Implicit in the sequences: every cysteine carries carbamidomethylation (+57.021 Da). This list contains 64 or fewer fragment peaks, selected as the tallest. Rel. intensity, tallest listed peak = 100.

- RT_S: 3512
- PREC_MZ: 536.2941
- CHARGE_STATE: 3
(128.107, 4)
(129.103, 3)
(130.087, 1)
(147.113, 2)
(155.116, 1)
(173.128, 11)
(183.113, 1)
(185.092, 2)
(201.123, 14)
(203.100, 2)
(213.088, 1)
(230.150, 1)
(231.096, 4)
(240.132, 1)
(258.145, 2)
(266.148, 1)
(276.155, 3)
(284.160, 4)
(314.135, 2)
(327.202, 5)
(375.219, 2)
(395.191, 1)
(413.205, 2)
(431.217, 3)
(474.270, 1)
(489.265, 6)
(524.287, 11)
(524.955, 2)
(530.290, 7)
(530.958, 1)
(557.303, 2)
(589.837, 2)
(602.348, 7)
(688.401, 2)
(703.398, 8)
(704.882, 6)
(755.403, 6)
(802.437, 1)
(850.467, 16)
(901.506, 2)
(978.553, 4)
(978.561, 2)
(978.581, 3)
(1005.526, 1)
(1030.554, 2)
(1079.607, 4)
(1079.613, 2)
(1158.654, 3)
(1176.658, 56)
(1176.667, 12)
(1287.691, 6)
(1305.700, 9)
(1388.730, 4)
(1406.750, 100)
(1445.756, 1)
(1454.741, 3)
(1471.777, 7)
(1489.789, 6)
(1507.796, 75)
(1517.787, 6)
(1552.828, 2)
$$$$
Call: VTTEPTKFTLNVEK [99%]
PTMs: none
Calculated monoisotopic mass: 1605.8614 Da
Precursor error: -0.6 ppm
Matched intensity: 81%
Cleavages seen: 13 of 13
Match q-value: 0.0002
Observed mass: 1605.860 Da
Peaks accounted for:
y(1)	147.11
y(2)	276.16
y(3)	375.22
y(4)	489.27
y(5)	602.35
y(6)	703.40
y(7)	850.47
y(8)	978.56
y(9)	1079.61
y(10)	1176.66
y(11)	1305.70
y(12)	1406.75
y(13)	1507.80
b(2)	201.12
b(4)	431.22
b(9)	1005.53
y(1)-18	129.10
y(1)-17	130.09
y(2)-18	258.15
y(10)-18	1158.65
y(11)-18	1287.69
y(12)-18	1388.73
y(13)-18	1489.79
b(2)-18	183.11
b(3)-18	284.16
b(4)-18	413.21
a(2)	173.13
precursor-18(3+)	530.29
TT-18 internal	185.09
TT internal	203.10
TE-18 internal	213.09
TK internal	230.15
TE internal	231.10
PTK internal	327.20
PTKF internal	474.27
PTKFTL internal	688.40

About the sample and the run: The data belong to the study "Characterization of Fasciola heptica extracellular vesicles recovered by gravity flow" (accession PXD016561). The sample was obtained from Fasciola hepatica. Proteins were proteolysed with trypsin.